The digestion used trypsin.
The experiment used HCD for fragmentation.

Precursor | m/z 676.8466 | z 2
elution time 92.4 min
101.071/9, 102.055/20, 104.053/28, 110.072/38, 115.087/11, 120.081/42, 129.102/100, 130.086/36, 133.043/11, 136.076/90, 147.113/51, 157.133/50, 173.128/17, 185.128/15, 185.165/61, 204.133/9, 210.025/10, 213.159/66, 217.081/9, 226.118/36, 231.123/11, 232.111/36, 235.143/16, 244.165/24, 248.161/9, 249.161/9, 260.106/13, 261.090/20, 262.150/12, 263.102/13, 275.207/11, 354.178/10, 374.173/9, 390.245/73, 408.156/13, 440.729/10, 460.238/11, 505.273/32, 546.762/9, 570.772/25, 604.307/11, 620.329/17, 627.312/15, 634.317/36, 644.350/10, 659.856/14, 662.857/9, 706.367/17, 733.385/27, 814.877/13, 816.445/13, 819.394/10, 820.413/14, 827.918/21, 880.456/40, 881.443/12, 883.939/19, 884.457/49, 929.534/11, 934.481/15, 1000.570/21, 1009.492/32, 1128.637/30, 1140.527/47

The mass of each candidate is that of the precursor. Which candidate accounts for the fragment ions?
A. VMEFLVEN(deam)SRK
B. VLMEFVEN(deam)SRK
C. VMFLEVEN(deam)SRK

B.

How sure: 0.99
Annotated peaks: {"y1": 147.113, "y3": 390.245, "y4": 505.273, "y5": 634.317, "y6": 733.385, "y7": 880.456, "y7^2": 440.729, "y8": 1009.492, "y9": 1140.527, "y9^2": 570.772, "y10^2": 627.312, "b2": 213.159, "y1-H2O": 129.102, "y1-NH3": 130.086, "a2": 185.165, "LME internal": 374.173, "MEF internal": 408.156, "Imm-E": 102.055, "Imm-M": 104.053, "Imm-F": 120.081}